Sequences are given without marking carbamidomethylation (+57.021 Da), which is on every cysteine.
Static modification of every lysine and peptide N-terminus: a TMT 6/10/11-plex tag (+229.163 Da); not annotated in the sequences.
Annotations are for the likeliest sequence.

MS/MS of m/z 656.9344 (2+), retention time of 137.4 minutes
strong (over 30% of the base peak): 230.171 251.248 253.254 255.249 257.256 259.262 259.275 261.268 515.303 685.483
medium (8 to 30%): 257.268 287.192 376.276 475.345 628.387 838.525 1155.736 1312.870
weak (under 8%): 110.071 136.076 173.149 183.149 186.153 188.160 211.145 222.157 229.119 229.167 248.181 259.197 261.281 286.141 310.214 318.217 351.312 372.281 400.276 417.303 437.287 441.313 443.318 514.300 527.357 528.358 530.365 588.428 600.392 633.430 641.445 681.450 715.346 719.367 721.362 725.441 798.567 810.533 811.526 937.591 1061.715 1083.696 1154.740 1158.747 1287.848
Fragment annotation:
y1+	376.28
y2+	475.35
y3+	588.43
y4+	685.48
y5+	798.57
b1+	287.19
b2+	400.28
b3+	515.30
b4+	628.39
b5+	725.44
b6+	838.53
b7+	937.59
a1+	259.20
a2+	372.28
a4+	600.39
a6+	810.53
p+	1312.87
int(PLV)	310.21
tag ion	230.17
Ranking:
#1 GLDIPLVK, probability 0.99
PTMs: only the fixed ones; Theoretical neutral mass: 1311.8532 Da; Bonds covered: 7 of 7; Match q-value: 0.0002; Observed mass: 1311.854 Da; Order taken from the database: none

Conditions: The sample was sourced from Mytilus galloprovincialis. Sample details: material: oocytes; multiplexed conditions: seawater control, DMSO 1.5 M, ethylene glycol 1.5 M, each cryoprotectant with flash freezing or monitored slow freezing; fraction: 6. The protein sample was treated with trypsin for digestion. The experiment used LTQ Orbitrap Elite as its mass spectrometer.